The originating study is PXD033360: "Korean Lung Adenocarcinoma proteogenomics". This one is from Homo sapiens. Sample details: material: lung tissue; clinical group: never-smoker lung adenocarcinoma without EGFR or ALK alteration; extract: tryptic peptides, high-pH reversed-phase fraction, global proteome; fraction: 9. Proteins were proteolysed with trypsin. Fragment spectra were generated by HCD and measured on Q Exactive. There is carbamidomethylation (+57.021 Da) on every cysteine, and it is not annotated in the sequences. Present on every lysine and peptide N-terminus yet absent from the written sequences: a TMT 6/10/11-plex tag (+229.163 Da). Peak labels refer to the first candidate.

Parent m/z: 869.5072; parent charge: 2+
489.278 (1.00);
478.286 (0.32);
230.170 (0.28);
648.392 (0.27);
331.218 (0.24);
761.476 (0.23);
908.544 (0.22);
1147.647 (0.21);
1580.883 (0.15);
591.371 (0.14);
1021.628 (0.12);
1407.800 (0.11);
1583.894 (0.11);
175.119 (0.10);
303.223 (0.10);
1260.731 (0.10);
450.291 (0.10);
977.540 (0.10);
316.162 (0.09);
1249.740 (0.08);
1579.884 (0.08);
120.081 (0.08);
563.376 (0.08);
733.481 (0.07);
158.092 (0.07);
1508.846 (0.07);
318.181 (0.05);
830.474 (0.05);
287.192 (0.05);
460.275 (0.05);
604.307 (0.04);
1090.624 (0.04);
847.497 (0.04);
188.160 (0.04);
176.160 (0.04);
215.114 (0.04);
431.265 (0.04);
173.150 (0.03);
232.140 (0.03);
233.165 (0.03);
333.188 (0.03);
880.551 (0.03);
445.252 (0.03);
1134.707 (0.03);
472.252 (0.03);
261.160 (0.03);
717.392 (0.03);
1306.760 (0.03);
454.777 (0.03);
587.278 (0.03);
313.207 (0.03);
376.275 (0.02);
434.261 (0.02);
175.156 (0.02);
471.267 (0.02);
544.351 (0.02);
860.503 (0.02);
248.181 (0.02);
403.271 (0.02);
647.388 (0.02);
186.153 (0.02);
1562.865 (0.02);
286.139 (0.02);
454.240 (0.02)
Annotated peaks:
175.119	y1 +R
232.140	y2 +G
333.188	y3 +T
489.278	y5 +GV
604.307	y6 +D
717.392	y7 +I
830.474	y8 +L
977.540	y9 +F
1090.624	y10 +I
1147.647	y11 +G
1260.731	y12 +I
1407.800	y13 +F
331.218	b1 +T
478.286	b2 +F
591.371	b3 +I
648.392	b4 +G
761.476	b5 +I
908.544	b6 +F
1021.628	b7 +L
1134.707	b8 +I
1249.740	b9 +D
1306.760	b10 +G
158.092	y1-NH3
215.114	y2-NH3
316.162	y3-NH3
471.267	y5-H2O
472.252	y5-NH3
587.278	y6-NH3
460.275	b2-H2O
303.223	a1
450.291	a2
563.376	a3
733.481	a5
880.551	a6
860.503	precursor-H2O^2
233.165	internal FI-CO
261.160	internal FI
286.139	internal IDG
318.181	internal FIG
431.265	internal FIGI
120.081	F immonium
230.170	tag ion
Best candidate: TFIGIFLIDGVTGR (confident, 99%)
Calculated mass: 1737.0028 Da; Matched intensity: 84%; Protein: ER membrane protein complex subunit 1 (EMC1, Q8N766); Observed mass: 1737.000 Da